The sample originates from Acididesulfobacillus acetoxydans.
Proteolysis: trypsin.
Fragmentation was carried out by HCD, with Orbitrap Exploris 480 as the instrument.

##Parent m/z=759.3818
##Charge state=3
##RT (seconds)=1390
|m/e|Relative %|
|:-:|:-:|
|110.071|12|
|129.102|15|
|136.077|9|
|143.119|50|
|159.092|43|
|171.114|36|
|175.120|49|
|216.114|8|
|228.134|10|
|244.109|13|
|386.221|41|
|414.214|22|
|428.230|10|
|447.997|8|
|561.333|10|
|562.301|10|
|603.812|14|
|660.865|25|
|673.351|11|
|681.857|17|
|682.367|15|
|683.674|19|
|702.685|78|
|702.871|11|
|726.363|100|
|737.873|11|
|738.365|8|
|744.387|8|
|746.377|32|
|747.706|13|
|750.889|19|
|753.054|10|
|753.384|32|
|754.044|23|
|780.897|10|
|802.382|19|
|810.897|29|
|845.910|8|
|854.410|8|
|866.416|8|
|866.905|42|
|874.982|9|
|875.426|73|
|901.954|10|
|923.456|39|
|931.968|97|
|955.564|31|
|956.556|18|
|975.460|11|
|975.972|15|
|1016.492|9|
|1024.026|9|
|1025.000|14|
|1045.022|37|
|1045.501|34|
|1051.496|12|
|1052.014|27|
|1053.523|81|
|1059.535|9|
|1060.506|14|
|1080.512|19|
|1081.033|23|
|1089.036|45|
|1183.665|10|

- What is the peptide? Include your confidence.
  VAGWLEEERPGYAQEMVRR 99%

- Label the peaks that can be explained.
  [(136.077, "Imm-Y"), (143.119, "a2"), (159.092, "Imm-W"), (171.114, "b2"), (175.120, "y1"), (216.114, "int(GW-CO)"), (228.134, "b3"), (244.109, "int(GW)"), (386.221, "a4"), (414.214, "b4"), (428.230, "int(AGWL)"), (561.333, "y4"), (603.812, "y10^2"), (673.351, "y5-NH3"), (681.857, "y11^2"), (683.674, "y16^3"), (702.685, "y17^3"), (726.363, "y18^3"), (737.873, "y12-NH3^2"), (746.377, "y12^2"), (753.384, "prec-H2O^3"), (802.382, "y13-NH3^2"), (810.897, "y13^2"), (866.416, "y14-H2O^2"), (866.905, "y14-NH3^2"), (875.426, "y14^2"), (923.456, "y15-NH3^2"), (931.968, "y15^2"), (1016.492, "y16-NH3^2"), (1025.000, "y16^2"), (1051.496, "b18^2"), (1053.523, "y17^2"), (1080.512, "y18-NH3^2"), (1089.036, "y18^2")]